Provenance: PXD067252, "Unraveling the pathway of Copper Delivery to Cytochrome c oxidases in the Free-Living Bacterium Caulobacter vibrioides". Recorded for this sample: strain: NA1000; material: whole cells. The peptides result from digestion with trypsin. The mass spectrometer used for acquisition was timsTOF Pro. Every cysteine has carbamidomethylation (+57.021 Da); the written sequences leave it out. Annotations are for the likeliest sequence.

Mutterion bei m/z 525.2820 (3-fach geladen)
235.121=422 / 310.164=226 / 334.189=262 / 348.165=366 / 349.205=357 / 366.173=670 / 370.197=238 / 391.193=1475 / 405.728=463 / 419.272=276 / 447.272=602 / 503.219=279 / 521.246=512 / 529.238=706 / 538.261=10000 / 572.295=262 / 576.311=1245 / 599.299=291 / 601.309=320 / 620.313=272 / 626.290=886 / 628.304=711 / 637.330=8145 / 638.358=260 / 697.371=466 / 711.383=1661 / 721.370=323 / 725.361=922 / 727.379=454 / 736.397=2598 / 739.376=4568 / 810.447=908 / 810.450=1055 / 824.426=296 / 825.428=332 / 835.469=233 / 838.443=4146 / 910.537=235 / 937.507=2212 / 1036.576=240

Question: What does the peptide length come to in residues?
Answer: The peptide is 13 residues long.

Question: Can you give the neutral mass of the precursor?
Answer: 1572.824 Da, from (m/z − 1.00728) × 3.

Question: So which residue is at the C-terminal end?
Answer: Arginine [R].

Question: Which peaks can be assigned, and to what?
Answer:
  391.193 y3
  538.261 y4
  637.330 y5
  736.397 y6
  835.469 y7
  447.272 b4
  576.311 b5
  739.376 b6
  370.197 b6++
  838.443 b7
  937.507 b8
  1036.576 b9
  620.313 y5-NH3
  310.164 y5-H2O++
  721.370 b6-H2O
  711.383 a6
  810.450 a7
  235.121 int(PH)
  334.189 int(PHV)
  529.238 int(HVEY)
  626.290 int(PHVEY)
  725.361 int(PHVEYV)

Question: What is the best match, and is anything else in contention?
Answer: LPHVEYVVVFTDR [very strong]